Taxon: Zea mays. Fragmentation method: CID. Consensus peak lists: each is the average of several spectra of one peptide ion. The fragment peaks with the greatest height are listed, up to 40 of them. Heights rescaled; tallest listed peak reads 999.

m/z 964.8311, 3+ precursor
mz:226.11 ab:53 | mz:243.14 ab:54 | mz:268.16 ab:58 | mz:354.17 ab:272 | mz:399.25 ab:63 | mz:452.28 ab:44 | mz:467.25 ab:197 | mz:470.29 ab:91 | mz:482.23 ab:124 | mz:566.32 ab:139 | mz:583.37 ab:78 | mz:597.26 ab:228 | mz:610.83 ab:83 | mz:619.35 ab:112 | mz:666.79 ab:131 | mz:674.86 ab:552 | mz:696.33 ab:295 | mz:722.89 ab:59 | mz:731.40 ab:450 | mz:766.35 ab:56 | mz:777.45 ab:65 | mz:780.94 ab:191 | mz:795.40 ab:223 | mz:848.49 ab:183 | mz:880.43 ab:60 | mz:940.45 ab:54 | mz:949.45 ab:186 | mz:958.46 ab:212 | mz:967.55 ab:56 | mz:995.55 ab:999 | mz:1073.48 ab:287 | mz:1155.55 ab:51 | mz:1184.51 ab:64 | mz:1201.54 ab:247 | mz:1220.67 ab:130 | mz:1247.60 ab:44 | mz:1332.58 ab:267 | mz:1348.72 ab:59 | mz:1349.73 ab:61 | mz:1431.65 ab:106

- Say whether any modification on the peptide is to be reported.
  Modifications to report: none.

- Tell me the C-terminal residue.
  Lysine, symbol K.

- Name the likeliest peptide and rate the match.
  ATILALGHAFPQQLVMQDYVVDGFMK - 0.99

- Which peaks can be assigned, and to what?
  226.11 = int. PQ; 268.16 = b3-H2O; 354.17 = int. PQQ; 399.25 = b4; 452.28 = b5-H2O; 467.25 = int. PQQL; 470.29 = b5; 482.23 = y4; 566.32 = int. PQQLV; 583.37 = b6; 597.26 = y5; 610.83 = b12 2+; 666.79 = y11 2+; 674.86 = b13 2+; 696.33 = y6; 722.89 = b14-NH3 2+; 731.40 = b14 2+; 777.45 = b8; 780.94 = b15 2+; 795.40 = y7; 848.49 = b9; 940.45 = y8-H2O; 949.45 = y16 2+; 958.46 = y8; 967.55 = a10; 995.55 = b10; 1073.48 = y9; 1155.55 = y20 2+; 1184.51 = y10-NH3; 1201.54 = y10; 1220.67 = b12; 1247.60 = y22 2+; 1332.58 = y11; 1348.72 = b13; 1349.73 = b13 iso1; 1431.65 = y12